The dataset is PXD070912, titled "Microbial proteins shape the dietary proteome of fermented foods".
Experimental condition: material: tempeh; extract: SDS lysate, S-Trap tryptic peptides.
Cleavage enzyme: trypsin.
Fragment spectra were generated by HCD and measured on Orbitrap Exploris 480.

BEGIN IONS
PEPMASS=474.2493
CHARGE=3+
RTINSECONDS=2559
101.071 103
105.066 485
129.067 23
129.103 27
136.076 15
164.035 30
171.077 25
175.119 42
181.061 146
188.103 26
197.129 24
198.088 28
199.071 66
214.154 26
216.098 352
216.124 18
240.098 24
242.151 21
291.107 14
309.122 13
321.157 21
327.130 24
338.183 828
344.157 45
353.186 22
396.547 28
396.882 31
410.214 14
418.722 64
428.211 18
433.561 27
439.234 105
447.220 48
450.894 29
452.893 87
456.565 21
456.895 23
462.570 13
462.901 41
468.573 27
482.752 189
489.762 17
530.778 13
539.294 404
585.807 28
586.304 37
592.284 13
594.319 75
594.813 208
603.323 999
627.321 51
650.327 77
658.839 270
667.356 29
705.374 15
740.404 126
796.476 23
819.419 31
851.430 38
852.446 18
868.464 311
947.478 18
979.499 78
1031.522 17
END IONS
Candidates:
- SQQLQNLRDYR (confidence 0.99)
Mass error: +2.9 ppm | Share of listed intensity explained: 67% | Residues whose order the peaks leave open: N6-D9
Marked peaks: 101.07 is imm Q, 136.08 is imm Y, 175.12 is y1, 188.10 is a2, 198.09 is b2-H2O, 199.07 is b2-NH3, 214.15 is int. QL-CO, 216.10 is b2, 242.15 is int. QL, 321.16 is y2-NH3, 327.13 is b3-NH3, 338.18 is y2, 344.16 is b3, 353.19 is y5-NH3 2+, 410.21 is y6-NH3 2+, 418.72 is y6 2+, 439.23 is b4-H2O, 468.57 is p-NH3 3+, 482.75 is y7 2+, 530.78 is y8-NH3 2+, 539.29 is y8 2+, 592.28 is y4-NH3, 594.32 is y9-H2O 2+, 594.81 is y9-NH3 2+, 603.32 is y9 2+, 658.84 is y10-NH3 2+, 667.36 is y10 2+, 705.37 is y5-NH3, 819.42 is y6-NH3, 947.48 is y7-NH3